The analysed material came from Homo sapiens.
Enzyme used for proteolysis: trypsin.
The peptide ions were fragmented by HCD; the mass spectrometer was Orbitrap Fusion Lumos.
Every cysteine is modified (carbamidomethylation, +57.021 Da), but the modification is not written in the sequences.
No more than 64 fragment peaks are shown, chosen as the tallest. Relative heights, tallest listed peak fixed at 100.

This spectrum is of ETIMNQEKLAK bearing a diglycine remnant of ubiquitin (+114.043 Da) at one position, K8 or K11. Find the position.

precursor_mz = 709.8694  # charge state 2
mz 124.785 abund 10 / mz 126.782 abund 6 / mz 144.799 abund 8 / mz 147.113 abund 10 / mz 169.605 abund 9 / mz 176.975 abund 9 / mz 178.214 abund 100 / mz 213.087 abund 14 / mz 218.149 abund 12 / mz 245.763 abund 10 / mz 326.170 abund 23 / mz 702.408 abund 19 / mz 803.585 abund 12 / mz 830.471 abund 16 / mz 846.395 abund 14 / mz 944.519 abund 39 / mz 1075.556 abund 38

Judged by y1 at 147.113 and y2 at 218.149, the fit is to K8 and not to K11. With the modification at K8, the peptide reads ETIMNQEK(+114.04)LAK.

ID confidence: near certain, 99%
Fragment assignments: y7 944.519, y8 1075.556, b3-18 326.170, y5 702.408, y6 830.471, b2-18 213.087, y2 218.149, y1 147.113